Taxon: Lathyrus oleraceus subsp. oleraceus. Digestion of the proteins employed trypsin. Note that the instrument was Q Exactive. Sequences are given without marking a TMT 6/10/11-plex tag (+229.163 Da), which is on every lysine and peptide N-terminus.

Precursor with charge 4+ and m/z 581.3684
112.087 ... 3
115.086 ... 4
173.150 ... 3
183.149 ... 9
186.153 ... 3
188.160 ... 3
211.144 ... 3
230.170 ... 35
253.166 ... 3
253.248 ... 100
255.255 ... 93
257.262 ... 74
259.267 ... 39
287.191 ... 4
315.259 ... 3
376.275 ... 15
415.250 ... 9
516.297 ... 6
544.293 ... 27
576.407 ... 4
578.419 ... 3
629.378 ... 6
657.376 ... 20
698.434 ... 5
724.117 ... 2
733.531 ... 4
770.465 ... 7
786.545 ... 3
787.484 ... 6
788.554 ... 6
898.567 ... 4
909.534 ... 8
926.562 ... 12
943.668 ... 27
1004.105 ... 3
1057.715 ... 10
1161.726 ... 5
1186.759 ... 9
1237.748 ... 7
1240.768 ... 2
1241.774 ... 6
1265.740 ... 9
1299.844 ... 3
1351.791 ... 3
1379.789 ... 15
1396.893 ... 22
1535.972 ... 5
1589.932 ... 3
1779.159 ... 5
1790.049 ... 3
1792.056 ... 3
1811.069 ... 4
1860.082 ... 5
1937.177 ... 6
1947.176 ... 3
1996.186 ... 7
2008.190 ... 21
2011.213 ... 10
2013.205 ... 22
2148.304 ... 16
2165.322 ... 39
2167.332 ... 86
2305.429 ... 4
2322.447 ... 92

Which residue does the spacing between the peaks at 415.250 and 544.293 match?
A difference of 129.043 is observed; it matches glutamate (E), residue mass 129.043.

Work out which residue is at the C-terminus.
K, lysine.

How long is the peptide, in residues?
Its length is 14 residues.

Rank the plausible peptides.
GQEIIRPIENPIKK (prob. 99%)

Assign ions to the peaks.
Imm-R-NH3 = 112.087 | tag ion = 230.170 | b1 = 287.191 | y1 = 376.275 | b2 = 415.250 | a3 = 516.297 | b3 = 544.293 | a4 = 629.378 | b4 = 657.376 | y2 = 733.531 | b5 = 770.465 | a6 = 898.567 | b6-NH3 = 909.534 | b6 = 926.562 | y4 = 943.668 | y5 = 1057.715 | p(2+) = 1161.726 | y6 = 1186.759 | a9 = 1237.748 | b9 = 1265.740 | y7 = 1299.844 | a10 = 1351.791 | b10 = 1379.789 | y8 = 1396.893 | y9-NH3 = 1535.972 | b12 = 1589.932 | y11 = 1779.159 | b13 = 1947.176 | p = 2322.447

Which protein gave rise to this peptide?
dihydroxy-acid dehydratase (KIW84_014941, A0A9D5BNY2, Pisum sativum), residues 431 to 444.

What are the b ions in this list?
b1, b2, b3, b4, b5, b6, b9, b10, b12 and b13.

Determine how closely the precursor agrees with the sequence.
The calculated m/z comes out at 581.3674, for an error of +1.8 ppm.